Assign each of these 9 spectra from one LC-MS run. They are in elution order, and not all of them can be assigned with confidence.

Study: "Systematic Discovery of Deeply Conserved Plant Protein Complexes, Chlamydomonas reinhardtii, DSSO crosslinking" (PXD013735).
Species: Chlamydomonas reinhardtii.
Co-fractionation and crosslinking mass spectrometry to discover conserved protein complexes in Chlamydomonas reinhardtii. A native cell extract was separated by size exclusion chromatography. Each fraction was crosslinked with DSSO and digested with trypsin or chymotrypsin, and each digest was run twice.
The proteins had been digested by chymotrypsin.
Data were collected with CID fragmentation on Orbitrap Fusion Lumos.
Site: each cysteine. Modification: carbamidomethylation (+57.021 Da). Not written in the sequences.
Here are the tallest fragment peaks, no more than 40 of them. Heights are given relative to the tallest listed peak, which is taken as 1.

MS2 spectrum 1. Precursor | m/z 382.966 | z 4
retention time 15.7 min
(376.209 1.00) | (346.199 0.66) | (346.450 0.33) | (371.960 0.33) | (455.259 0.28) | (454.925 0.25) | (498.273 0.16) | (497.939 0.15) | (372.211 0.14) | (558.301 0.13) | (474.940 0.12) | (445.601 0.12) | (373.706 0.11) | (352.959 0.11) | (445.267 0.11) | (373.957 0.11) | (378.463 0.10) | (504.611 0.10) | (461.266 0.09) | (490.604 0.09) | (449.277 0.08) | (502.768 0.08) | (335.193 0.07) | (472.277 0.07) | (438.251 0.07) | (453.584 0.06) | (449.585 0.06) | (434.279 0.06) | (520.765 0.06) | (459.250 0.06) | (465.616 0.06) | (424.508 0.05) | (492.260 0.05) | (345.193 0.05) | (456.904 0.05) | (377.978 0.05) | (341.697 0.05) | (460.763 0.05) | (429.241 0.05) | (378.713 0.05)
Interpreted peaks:
ion	m/z
y10 2+	558.301
b12 3+	455.259
b8-NH3 2+	438.251
precursor-H2O 4+	378.463
precursor-NH3 4+	378.713
Peptide candidates: {"RRTPPRAGVERSF": "possible, 60%", "other": "possible, 40%"}

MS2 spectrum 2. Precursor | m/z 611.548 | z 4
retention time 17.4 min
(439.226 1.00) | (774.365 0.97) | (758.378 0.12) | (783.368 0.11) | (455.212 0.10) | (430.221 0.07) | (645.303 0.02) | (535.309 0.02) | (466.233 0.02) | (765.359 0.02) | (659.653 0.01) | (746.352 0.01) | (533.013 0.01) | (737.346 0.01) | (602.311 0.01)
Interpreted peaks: no ion series assigned
Peptide candidates: unassigned

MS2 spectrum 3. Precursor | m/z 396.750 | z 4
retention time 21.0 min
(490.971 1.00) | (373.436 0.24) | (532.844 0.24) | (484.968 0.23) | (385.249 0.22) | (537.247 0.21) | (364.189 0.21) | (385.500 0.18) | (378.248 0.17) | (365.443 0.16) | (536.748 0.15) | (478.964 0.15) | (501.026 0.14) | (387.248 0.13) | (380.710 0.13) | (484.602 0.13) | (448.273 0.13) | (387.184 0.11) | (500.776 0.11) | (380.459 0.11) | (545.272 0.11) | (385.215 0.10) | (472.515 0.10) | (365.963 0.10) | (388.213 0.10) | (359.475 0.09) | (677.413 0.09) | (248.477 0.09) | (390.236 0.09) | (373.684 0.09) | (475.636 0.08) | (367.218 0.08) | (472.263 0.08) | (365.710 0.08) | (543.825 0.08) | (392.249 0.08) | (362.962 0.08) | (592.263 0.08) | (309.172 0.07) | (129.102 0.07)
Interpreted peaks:
ion	m/z
y12 3+	448.273
y13 3+ +K	490.971
b12 2+	677.413
b13 3+ +V	484.968
precursor-H2O 4+	392.249
Peptide candidates: {"IKKVEERALGTKVL": "possible, 40%", "other": "possible, 60%"}

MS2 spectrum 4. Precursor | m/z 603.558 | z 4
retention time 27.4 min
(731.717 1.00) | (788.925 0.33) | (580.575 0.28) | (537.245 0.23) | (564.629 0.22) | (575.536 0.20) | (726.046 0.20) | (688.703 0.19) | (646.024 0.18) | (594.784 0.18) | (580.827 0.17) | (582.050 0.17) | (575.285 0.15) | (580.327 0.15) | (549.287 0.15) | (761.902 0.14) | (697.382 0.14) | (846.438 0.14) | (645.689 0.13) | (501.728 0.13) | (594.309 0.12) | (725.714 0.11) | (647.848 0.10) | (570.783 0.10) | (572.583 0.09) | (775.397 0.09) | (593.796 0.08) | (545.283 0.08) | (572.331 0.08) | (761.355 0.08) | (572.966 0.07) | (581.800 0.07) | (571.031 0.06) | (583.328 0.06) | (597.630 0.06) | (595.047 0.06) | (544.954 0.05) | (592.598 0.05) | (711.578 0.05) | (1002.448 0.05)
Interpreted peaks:
ion	m/z
y10 2+	583.328
y11 2+ +E	647.848
y12 2+ +V	697.382
y13 2+ +E	761.902
y16 3+ +RKQ	645.689
y17 3+ +E	688.703
y18 3+ +E	731.717
y19 3+ +M	775.397
y19 4+	581.800
b6	761.355
y19 4+ 13C	582.050
y16 3+ 13C	646.024
Peptide candidates: {"SMEERKQEVEVHRDGLRAEL": "probable, 90%"}

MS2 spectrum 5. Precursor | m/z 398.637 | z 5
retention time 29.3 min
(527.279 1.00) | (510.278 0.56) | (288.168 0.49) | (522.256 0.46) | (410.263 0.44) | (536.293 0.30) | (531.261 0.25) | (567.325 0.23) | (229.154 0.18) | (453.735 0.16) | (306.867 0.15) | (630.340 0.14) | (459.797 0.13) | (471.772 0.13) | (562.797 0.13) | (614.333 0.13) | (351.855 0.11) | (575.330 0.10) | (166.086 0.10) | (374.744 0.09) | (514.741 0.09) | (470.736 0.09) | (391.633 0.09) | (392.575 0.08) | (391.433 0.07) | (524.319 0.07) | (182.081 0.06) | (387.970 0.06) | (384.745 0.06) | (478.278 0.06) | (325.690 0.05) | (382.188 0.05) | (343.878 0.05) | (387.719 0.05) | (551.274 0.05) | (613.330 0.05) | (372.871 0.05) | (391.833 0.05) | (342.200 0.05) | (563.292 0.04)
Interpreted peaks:
ion	m/z
y1 +F	166.086
y6 2+	374.744
y7 2+ +A	410.263
y8 2+ +V	459.797
y8 3+	306.867
y9 2+ +E	524.319
b8 2+	471.772
b9 2+ +E	536.293
Peptide candidates: {"TRNKLVTEEVAAKVRKF": "probable, 90%"}

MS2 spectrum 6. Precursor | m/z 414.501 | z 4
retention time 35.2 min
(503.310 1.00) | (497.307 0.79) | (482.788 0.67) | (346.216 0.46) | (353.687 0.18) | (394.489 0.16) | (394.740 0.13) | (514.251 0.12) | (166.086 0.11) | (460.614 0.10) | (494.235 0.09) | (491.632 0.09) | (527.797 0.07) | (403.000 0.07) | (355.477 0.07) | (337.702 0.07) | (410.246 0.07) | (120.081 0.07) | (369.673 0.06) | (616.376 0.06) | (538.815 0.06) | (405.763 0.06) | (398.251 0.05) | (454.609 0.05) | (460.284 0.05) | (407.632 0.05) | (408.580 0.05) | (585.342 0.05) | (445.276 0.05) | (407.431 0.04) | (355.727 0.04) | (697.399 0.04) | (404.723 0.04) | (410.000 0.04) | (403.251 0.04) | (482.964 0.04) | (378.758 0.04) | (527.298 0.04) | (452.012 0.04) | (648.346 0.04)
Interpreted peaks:
ion	m/z
y1 +F	166.086
y6 2+	346.216
b3 +RQL	398.251
b8 2+	482.788
b12 3+	454.609
b13 3+ +K	497.307
y6-NH3 2+	337.702
y10-NH3 2+	585.342
precursor-H2O 4+	410.000
precursor-NH3 4+	410.246
immonium F	120.081
Peptide candidates: {"RQLAPRLEARGIKF": "likely, 65%", "other": "unlikely, 35%"}

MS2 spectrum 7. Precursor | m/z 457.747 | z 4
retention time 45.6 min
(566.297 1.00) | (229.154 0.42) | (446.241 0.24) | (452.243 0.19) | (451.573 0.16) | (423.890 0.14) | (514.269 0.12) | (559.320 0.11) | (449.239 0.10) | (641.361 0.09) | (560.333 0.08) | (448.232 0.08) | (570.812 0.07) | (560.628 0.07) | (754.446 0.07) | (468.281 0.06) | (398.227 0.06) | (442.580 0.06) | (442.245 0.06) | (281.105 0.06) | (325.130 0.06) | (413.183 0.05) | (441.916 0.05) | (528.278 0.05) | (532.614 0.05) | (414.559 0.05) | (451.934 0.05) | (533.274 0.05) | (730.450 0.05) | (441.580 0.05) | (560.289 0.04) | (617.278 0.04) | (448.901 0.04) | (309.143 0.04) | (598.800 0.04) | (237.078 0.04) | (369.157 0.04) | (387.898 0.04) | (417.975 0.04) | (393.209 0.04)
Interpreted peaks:
ion	m/z
y5	559.320
b10 2+	514.269
b11 2+ +L	570.812
b12 3+ +E	423.890
b15 3+ +GRD	533.274
b16 3+ +V	566.297
y8-NH3 2+	442.245
Peptide candidates: {"LSDAGHHPIVLEGRDVL": "possible, 50%", "other": "possible, 50%"}

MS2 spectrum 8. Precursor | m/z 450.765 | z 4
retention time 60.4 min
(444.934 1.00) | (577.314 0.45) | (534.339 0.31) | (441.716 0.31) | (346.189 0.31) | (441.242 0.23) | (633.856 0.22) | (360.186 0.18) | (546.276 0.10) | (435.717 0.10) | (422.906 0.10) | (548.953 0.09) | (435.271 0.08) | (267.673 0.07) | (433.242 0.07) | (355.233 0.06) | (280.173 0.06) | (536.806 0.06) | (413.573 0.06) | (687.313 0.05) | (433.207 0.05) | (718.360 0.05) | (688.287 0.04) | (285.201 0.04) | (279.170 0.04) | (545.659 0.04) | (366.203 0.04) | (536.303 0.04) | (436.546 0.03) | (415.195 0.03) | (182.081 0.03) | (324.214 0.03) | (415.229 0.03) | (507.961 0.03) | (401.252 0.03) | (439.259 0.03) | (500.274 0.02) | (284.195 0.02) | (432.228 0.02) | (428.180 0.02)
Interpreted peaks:
ion	m/z
y2 +LF	279.170
y3 +R	435.271
y4 +V	534.339
y4 2+	267.673
y5 2+ +I	324.214
y7 2+ +PG	401.252
b9 2+	500.274
b10 3+ +P	366.203
b11 2+ +G	577.314
b12 2+ +I	633.856
b12 3+	422.906
b14 3+ +VR	507.961
b15 3+ +L	545.659
int NTAK	415.229
Peptide candidates: {"INTAKKDEVPGIVRLF": "likely, 70%", "AERLLVLEGDGLVRLF": "unlikely, 20%"}
Different peptides fit this precursor.

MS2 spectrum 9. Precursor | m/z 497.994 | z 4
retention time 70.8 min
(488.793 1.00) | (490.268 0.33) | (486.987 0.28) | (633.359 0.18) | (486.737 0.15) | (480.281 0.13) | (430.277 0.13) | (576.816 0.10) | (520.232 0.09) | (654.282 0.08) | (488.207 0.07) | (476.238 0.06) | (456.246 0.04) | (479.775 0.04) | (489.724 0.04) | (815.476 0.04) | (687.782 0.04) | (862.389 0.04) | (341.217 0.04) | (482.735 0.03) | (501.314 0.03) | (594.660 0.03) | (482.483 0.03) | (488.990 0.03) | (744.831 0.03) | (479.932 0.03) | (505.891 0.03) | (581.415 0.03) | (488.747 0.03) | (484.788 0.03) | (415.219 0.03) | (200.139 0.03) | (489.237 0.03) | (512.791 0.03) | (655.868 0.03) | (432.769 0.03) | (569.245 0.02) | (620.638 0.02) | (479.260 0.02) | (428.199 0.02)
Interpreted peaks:
ion	m/z
y4	430.277
y5 +A	501.314
Peptide candidates: {"FTYAEAADFACVAAAAARL": "possible, 60%", "other": "possible, 40%"}